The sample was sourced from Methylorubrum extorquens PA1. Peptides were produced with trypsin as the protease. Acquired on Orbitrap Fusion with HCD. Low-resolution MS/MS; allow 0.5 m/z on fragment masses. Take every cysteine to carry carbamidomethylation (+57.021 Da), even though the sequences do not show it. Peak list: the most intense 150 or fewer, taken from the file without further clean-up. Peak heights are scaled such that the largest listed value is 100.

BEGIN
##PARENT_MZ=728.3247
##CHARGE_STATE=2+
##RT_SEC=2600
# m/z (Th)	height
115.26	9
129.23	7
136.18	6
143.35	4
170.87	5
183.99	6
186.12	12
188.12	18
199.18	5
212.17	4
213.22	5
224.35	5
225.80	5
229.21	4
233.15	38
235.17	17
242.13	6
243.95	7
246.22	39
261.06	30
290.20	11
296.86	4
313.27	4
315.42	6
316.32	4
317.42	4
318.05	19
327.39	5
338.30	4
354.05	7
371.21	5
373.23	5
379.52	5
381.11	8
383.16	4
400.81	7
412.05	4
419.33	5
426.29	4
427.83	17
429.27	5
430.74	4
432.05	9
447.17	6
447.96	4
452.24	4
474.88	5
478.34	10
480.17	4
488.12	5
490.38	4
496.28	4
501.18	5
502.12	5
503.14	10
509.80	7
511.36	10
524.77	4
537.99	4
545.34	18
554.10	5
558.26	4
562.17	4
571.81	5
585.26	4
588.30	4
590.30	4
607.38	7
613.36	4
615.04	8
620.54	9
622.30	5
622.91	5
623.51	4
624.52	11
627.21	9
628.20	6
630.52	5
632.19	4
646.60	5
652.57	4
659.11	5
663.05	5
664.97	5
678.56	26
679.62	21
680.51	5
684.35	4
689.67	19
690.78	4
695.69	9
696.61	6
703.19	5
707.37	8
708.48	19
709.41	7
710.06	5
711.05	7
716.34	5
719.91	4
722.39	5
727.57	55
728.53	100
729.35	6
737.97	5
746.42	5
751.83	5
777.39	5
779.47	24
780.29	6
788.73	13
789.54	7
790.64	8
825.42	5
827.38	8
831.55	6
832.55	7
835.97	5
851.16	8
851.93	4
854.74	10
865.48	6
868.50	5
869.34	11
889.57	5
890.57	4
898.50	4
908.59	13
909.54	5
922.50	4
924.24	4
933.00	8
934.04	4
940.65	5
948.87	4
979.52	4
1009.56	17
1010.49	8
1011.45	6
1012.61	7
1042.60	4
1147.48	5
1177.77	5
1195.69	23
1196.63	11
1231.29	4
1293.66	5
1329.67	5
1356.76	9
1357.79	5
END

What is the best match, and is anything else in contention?
MEGETEAYIADAR
Confidence: 0.99
Could also be: nothing close

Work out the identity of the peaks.
246.22 → y2 +AR
545.34 → y5 +IAD
708.48 → y6 +Y
779.47 → y7 +A
908.59 → y8 +E
1009.56 → y9 +T
1195.69 → y11 +GE
261.06 → b2 +ME
318.05 → b3 +G
447.17 → b4 +E
429.27 → b4-H2O
233.15 → a2
290.20 → a3
136.18 → imm(Y)
709.41 → y6 isotope
780.29 → y7 isotope
909.54 → y8 isotope
1010.49 → y9 isotope
1196.63 → y11 isotope